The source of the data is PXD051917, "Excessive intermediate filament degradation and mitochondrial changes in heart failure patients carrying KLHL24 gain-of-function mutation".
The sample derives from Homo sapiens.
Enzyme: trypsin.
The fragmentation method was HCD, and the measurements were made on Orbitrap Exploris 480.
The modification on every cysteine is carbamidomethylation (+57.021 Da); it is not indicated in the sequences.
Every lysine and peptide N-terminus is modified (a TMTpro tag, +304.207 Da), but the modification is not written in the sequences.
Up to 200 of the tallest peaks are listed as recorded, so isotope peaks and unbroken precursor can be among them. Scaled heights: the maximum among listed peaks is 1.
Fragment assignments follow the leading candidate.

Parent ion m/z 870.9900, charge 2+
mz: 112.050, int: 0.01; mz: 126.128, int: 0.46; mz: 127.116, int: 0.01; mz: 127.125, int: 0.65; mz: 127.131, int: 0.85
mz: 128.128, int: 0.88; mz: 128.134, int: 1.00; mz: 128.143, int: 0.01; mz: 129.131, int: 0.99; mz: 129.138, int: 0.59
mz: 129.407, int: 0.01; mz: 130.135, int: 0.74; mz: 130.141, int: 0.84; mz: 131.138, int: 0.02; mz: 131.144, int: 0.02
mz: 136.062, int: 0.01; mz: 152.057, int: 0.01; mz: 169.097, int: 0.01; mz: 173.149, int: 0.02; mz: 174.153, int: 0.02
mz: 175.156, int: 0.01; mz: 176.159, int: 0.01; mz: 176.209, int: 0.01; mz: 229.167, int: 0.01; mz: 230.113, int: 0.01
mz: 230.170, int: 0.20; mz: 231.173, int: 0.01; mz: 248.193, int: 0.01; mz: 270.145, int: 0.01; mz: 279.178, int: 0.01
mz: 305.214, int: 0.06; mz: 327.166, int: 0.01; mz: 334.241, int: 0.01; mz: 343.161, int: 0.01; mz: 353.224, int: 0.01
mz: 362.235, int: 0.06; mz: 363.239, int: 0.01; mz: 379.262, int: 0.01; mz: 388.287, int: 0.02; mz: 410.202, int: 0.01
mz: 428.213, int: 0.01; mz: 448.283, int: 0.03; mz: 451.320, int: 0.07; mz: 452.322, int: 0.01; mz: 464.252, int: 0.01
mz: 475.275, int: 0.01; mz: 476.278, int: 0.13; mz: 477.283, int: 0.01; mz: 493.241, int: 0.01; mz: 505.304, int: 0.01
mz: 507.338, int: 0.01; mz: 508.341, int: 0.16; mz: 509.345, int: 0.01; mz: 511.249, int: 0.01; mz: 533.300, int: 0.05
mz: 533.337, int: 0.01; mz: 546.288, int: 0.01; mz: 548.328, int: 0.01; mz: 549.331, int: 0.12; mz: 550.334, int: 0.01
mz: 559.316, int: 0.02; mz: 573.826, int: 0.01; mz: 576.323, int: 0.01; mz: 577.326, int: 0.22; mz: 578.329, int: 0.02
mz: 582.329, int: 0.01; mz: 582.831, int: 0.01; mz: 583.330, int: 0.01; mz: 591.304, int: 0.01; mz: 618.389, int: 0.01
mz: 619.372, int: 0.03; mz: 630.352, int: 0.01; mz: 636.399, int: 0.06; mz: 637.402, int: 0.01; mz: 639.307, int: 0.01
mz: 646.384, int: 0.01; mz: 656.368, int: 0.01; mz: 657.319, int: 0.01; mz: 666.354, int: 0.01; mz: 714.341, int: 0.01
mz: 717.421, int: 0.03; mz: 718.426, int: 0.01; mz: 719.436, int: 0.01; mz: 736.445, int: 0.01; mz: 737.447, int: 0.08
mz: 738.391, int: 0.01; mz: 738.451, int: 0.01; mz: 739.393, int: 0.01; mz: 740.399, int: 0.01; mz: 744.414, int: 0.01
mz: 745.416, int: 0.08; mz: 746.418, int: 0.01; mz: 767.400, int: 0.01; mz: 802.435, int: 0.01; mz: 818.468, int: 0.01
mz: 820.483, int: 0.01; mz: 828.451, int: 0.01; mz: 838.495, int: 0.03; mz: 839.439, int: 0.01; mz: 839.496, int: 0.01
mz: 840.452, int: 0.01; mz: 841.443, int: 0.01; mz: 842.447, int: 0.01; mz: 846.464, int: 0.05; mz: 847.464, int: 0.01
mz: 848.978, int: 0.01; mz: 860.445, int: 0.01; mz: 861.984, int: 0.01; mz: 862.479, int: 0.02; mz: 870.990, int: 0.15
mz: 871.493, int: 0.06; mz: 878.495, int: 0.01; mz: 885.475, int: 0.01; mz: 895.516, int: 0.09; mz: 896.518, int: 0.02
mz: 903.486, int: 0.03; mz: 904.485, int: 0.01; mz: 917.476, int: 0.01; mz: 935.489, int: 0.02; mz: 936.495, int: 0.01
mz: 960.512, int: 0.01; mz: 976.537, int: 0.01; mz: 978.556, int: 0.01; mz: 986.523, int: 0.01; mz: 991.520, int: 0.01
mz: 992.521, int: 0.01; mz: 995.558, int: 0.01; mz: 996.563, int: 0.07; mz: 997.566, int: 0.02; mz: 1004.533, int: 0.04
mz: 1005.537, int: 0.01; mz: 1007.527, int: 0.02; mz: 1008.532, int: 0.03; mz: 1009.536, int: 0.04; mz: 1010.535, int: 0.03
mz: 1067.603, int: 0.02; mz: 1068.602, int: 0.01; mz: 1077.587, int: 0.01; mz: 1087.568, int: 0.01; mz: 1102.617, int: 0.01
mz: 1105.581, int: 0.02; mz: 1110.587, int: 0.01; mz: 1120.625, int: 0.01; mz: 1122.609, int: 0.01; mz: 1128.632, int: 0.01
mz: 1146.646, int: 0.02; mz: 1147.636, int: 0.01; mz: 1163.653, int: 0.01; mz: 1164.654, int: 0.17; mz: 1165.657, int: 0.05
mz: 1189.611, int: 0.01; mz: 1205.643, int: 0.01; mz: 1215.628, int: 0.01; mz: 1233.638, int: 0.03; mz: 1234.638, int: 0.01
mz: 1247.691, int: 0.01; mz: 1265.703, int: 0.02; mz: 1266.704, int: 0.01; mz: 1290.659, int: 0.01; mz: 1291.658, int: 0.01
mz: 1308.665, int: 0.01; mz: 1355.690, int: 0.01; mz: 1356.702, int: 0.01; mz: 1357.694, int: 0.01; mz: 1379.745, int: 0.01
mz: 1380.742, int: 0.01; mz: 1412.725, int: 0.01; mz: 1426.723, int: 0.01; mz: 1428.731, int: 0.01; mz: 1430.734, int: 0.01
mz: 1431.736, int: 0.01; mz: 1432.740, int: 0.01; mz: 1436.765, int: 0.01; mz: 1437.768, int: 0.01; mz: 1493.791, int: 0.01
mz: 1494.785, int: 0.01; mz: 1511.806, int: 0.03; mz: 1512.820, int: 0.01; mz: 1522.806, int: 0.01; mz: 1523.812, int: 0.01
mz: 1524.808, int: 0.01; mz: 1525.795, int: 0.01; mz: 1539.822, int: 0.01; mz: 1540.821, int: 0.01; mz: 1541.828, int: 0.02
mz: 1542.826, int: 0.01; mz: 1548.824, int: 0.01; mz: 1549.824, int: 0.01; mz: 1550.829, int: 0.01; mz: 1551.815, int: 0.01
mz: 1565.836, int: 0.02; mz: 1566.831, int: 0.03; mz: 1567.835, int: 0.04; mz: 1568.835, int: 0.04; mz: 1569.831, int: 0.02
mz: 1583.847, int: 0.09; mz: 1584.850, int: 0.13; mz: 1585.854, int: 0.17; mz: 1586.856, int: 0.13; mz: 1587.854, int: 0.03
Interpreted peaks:
126.128	tag reporter
127.125	tag reporter
127.131	tag reporter
128.128	tag reporter
128.134	tag reporter
128.143	tag reporter
129.131	tag reporter
129.138	tag reporter
130.135	tag reporter
130.141	tag reporter
131.138	tag reporter
131.144	tag reporter
169.097	int. PA
230.113	int. TQ
270.145	int. TPA
305.214	cleaved tag
327.166	int. PATG
334.241	a1
362.235	b1
363.239	b1 isotope
428.213	int. PATGT
448.283	a2
451.320	y1
452.322	y1 isotope
476.278	b2
477.283	b2 isotope
508.341	y2
509.345	y2 isotope
549.331	a3
550.334	a3 isotope
559.316	b3-H2O
573.826	y9-H2O++
577.326	b3
578.329	b3 isotope
618.389	y3-H2O
619.372	y3-NH3
636.399	y3
637.402	y3 isotope
656.368	b4-H2O
717.421	a5
718.426	a5 isotope
719.436	y4-H2O
737.447	y4
738.451	y4 isotope
745.416	b5
746.418	b5 isotope
818.468	a6
820.483	y5-H2O
828.451	b6-H2O
838.495	y5
839.496	y5 isotope
846.464	b6
847.464	b6 isotope
861.984	parent-H2O++
862.479	parent-NH3++
870.990	parent++
871.493	parent++ isotope
878.495	y6-NH3
885.475	b7-H2O
895.516	y6
896.518	y6 isotope
903.486	b7
904.485	b7 isotope
976.537	a8
978.556	y7-H2O
986.523	b8-H2O
996.563	y7
997.566	y7 isotope
1004.533	b8
1005.537	b8 isotope
1067.603	y8
1068.602	y8 isotope
1077.587	a9
1087.568	b9-H2O
1105.581	b9
1146.646	y9-H2O
1164.654	y9
1165.657	y9 isotope
1205.643	a10
1215.628	b10-H2O
1233.638	b10
1234.638	b10 isotope
1247.691	y10-H2O
1265.703	y10
1266.704	y10 isotope
1290.659	b11
1291.658	b11 isotope
1379.745	y11
1380.742	y11 isotope
Likeliest peptide: GNTPATGTTQGK, 99%
PTMs: only the fixed ones
Explained intensity: 83%
Backbone bonds with an ion: 11 of 11
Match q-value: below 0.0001
Protein match: Ribosome-binding protein 1 (RRBP1, Q9P2E9)
Position in protein: 189-200
Protein's organism: Homo sapiens
Residues the ladder does not order: none